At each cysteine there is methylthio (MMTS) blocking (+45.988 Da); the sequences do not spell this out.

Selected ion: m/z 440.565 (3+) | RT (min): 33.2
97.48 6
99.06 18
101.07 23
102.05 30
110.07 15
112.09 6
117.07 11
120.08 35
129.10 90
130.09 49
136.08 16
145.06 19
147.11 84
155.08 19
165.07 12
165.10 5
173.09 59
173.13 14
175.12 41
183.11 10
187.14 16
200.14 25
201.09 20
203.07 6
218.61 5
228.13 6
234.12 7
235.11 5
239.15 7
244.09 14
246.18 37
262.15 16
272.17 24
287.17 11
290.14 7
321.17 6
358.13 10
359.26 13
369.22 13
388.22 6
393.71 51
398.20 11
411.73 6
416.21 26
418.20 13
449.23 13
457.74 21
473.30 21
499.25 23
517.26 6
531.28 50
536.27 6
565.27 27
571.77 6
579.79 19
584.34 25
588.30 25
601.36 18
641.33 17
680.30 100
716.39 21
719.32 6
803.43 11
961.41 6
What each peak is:
147.11 y1
246.18 y2
359.26 y3
473.30 y4
601.36 y5
716.39 y6
803.43 y7
200.14 b2
287.17 b3
416.21 b4
517.26 b5
719.32 b7
961.41 b9
129.10 y1-H2O
130.09 y1-NH3
584.34 y5-NH3
183.11 b2-NH3
398.20 b4-H2O
499.25 b5-H2O
388.22 a4
358.13 internal DQN
101.07 Imm-Q
102.05 Imm-E
Shortlist:
1. KASETSDQNIVK, 0.99
Chemical formula: C54H94N16O22
Calculated monoisotopic mass: 1318.6729 Da
Explained intensity: 42%

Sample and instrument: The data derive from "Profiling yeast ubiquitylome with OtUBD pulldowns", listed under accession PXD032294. The specimen is from Saccharomyces cerevisiae. Conditions of this sample: material: whole cell lysate, affinity pulldown eluate; medium: YPD; time: mid-exponential phase. The digesting enzyme was trypsin. The experiment used Q Exactive as its mass spectrometer.